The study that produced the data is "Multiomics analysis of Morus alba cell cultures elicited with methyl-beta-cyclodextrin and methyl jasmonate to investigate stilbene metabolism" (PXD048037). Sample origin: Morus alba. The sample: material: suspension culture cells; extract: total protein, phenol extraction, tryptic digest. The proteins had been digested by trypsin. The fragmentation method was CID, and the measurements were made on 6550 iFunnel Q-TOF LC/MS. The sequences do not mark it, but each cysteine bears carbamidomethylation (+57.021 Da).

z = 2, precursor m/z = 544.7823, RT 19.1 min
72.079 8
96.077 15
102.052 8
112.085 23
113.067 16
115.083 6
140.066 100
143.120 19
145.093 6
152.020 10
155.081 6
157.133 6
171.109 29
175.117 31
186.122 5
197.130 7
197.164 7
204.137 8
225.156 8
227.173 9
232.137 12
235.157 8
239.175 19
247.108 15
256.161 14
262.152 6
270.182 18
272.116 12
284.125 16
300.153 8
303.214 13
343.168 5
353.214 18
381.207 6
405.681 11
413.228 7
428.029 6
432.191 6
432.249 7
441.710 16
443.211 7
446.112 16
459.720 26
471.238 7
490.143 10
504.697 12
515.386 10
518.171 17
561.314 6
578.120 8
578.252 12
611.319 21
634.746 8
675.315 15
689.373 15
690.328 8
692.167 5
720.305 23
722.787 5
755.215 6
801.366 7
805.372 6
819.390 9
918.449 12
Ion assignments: y1 (175.12), R-NH3 immonium (112.09), a2 (143.12), b3 (270.18), y2 (303.21), y7 (918.45), y6 (819.39), y5 (690.33), V immonium (72.08), y3 (432.25), y6-H2O (801.37), b4-H2O (381.21)
What it could be: {"GIVEEEEKR": 0.99}
Theoretical neutral mass: 1087.5510 Da; Error: -0.8 ppm; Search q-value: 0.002; Source protein: Protein vip1 (L484_017758, W9RDT5); Location: 246-254; Peptide ends: one end was not made by the enzyme; Residues whose order the peaks leave open: G1-I2